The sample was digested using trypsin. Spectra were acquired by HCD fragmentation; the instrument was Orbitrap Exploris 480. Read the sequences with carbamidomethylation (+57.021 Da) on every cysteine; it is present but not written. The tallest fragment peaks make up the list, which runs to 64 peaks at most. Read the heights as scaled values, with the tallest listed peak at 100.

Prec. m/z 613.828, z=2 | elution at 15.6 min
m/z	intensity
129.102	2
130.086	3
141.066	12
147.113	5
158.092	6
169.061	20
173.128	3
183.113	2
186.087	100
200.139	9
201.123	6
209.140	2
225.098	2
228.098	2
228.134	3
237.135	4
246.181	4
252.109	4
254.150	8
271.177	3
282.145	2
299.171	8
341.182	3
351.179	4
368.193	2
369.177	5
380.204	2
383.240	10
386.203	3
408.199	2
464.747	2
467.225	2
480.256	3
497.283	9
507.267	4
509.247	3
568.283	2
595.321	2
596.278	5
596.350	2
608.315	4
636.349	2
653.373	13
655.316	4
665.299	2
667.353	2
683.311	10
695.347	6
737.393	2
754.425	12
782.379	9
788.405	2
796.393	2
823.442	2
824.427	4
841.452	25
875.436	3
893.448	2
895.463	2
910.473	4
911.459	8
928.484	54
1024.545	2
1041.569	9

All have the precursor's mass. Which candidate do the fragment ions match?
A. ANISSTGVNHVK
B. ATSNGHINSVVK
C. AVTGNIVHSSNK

Chosen: A (ANISSTGVNHVK). Matched b and y ions by option: 14 for A, 2 for B and 1 for C.

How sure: confident, 99%
Annotation: 147.11 [y1 +K]; 246.18 [y2 +V]; 383.24 [y3 +H]; 497.28 [y4 +N]; 596.35 [y5 +V]; 653.37 [y6 +G]; 754.43 [y7 +T]; 841.45 [y8 +S]; 928.48 [y9 +S]; 464.75 [y9 2+]; 1041.57 [y10 +I]; 186.09 [b2 +AN]; 299.17 [b3 +I]; 386.20 [b4 +S]; 129.10 [y1-H2O]; 130.09 [y1-NH3]; 480.26 [y4-NH3]; 636.35 [y6-NH3]; 737.39 [y7-NH3]; 823.44 [y8-H2O]; 824.43 [y8-NH3]; 910.47 [y9-H2O]; 911.46 [y9-NH3]; 1024.55 [y10-NH3]; 169.06 [b2-NH3]; 282.15 [b3-NH3]; 368.19 [b4-H2O]; 369.18 [b4-NH3]; 158.09 [a2]; 271.18 [a3]; 173.13 [internal IS-CO]; 183.11 [internal IS-H2O]; 200.14 [internal NI-CO]; 201.12 [internal IS]; 209.14 [internal HV-CO]; 228.13 [internal NI]; 237.14 [internal HV]; 252.11 [internal NH]; 351.18 [internal VNH]; 408.20 [internal GVNH]